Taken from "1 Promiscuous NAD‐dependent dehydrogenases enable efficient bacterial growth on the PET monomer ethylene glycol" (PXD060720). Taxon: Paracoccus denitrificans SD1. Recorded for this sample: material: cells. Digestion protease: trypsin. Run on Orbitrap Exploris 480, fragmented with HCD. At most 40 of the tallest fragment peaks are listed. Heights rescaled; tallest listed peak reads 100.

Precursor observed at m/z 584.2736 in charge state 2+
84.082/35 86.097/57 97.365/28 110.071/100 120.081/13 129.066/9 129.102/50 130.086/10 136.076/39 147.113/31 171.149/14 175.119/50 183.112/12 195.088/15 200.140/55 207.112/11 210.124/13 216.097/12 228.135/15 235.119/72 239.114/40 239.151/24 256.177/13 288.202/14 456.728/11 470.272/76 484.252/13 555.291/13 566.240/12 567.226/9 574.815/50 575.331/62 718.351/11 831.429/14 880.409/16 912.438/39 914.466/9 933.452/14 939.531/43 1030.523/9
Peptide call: YASQYAPPDR
Probability correct: 90%
Other possibilities: none close
Mods: none
Formula: C52H74N14O17
Mass error: -2.6 ppm
Intensity explained: 13%
Bonds covered: 5 of 9
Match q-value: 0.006
Taxon: Paracoccus denitrificans
Order not shown by the fragments: Y1-A2, S3-Q4, P7-D9
Assigned peaks: 175.119: y1, 484.252: y4, 555.291: y5, 718.351: y6, 933.452: y8, 207.112: a2, 136.076: imm(Y)